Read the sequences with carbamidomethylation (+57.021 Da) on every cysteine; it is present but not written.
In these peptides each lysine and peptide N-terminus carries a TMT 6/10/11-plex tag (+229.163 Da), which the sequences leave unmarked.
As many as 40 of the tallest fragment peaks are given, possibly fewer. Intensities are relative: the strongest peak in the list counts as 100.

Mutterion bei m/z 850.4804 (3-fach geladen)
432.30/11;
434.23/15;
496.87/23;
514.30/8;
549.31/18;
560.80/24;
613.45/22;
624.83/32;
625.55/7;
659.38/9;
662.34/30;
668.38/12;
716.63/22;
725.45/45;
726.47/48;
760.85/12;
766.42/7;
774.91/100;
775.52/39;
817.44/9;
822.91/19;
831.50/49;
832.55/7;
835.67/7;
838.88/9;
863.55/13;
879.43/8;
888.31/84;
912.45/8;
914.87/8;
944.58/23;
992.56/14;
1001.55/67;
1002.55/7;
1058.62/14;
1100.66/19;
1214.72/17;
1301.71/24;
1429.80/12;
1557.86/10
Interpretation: GQVVLHEQQSNVILLLDTTGR
ID confidence: 99%
Formula: C108[13C]4H190N31[15N]O35
Bonds covered: 15 of 20
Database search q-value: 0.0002
Source protein: von Willebrand factor A domain-containing protein 8 (VWA8, A3KMH1)
Residues: 1180-1200
Protein's organism: Homo sapiens
Ions assigned:
432.30/11 b6++;
434.23/15 y4;
496.87/23 b7++;
514.30/8 b3;
549.31/18 y5;
560.80/24 b8++;
613.45/22 b4;
624.83/32 b9++;
625.55/7 n/a;
659.38/9 b10-H2O++;
662.34/30 y6;
668.38/12 b10++;
716.63/22 b11-H2O++;
725.45/45 b11++;
726.47/48 b5;
760.85/12 n/a;
766.42/7 n/a;
774.91/100 b12++;
775.52/39 y7;
817.44/9 n/a;
822.91/19 b13-NH3++ or b13-H2O++;
831.50/49 b13++;
832.55/7 n/a;
835.67/7 n/a;
838.88/9 n/a;
863.55/13 b6;
879.43/8 n/a;
888.31/84 b14++ or y8;
912.45/8 y16++;
914.87/8 n/a;
944.58/23 b15++;
992.56/14 b7;
1001.55/67 y9;
1002.55/7 y9 M+1;
1058.62/14 b17++;
1100.66/19 y10;
1214.72/17 y11;
1301.71/24 y12;
1429.80/12 y13;
1557.86/10 y14

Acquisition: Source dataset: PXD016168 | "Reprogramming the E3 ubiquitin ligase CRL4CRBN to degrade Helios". Taxonomy: Homo sapiens. Sample conditions: run type: fraction series; strain: Jurkat; material: cells; health: T-cell acute lymphoblastic leukemia cell line; time: 4 hours; tmt channels: vehicle (DMSO) x3, ALV1 1 µM, ALV2 1 µM; fraction: 7. The digest was prepared with trypsin. Measured on Orbitrap Fusion Lumos (CID). Fragments were measured at unit resolution, so match them within 0.5 m/z.